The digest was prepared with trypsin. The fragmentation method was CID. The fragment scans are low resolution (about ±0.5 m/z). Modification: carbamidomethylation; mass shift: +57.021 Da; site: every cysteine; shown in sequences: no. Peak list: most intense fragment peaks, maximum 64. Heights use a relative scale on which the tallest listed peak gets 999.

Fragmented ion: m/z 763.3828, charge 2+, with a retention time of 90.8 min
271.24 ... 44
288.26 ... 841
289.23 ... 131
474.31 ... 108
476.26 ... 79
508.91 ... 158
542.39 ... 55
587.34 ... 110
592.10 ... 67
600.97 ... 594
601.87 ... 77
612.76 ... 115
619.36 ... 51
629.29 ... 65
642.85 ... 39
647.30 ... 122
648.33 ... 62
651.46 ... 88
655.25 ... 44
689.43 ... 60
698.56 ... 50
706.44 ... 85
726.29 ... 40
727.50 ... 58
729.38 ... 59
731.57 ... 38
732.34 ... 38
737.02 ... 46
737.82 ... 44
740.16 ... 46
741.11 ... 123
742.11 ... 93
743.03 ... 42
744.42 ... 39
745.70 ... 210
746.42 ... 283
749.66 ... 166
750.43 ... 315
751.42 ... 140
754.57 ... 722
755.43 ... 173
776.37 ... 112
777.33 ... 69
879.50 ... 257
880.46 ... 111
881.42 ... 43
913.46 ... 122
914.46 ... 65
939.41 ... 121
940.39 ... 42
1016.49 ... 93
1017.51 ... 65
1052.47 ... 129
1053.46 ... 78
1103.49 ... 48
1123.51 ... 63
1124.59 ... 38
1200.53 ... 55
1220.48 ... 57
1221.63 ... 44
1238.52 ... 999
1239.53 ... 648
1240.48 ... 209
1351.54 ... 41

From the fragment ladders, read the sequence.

The precursor's neutral mass is 1524.751 Da, given m/z 763.3828 and charge 2+.

y ladder from the C-terminus, baseline water + proton = 19.018:
y2 288.26: +269.24 = a gap that may be L/I + R (this step gives no order)
y? 474.31: +186.05 = a gap that may be W, or A + D, or E + G, or S + V (this step gives no order)
y? 587.34: +113.03 = L/I
y? 750.43: +163.09 = Y
y? 879.50: +129.07 = E
y? 1016.49: +136.99 = H
y? 1103.49: +87.00 = S
y? 1200.53: +97.04 = P
From the end of the y ladder to the whole peptide (MH+): 325.23 = unidentified residues

b ladder (N-terminus first), start = proton (1.007):
b? 647.30: +646.29 = unidentified residues
b? 776.37: +129.07 = E
b? 939.41: +163.04 = Y
b? 1052.47: +113.06 = L/I
b? 1123.51: +71.04 = A
b? 1238.52: +115.01 = D
b? 1351.54: +113.02 = L/I
Spacing between the final b ion and MH+ minus water: 156.21 = R

Together the steps give [325.23]PSHEYLADLR, with each open stretch written as its mass. Any L could be I.

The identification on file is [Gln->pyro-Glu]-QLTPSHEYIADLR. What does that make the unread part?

The gap of 325.23 is [Gln->pyro-Glu]-QLT, calculated 325.164.
The whole peptide comes to 1524.757 Da, against 1524.751 measured.

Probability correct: 99%
Matched peaks: 1238.52 b11 | 288.26 y2 | 754.57 precursor-H2O^2 | 1239.53 b11 M+1 | 600.97 y10^2 | 750.43 y6 | 879.50 y7 | 508.91 y8^2 | 751.42 y6 M+1 | 1052.47 b9 | 647.30 b6 | 939.41 b8 | 776.37 b7 | 880.46 y7 M+1 | 587.34 y5 | 474.31 y4 | 1016.49 y8 | 651.46 y11^2 | 1053.46 b9 M+1 | 777.33 b7 M+1 | 1017.51 y8 M+1 | 629.29 b6-H2O | 1123.51 b10 | 648.33 b6 M+1 | 1220.48 b11-H2O | 1200.53 y10 | 619.36 a6 | 1103.49 y9 | 271.24 y2-NH3 | 940.39 b8 M+1 | 1351.54 b12 | 1124.59 b10 M+1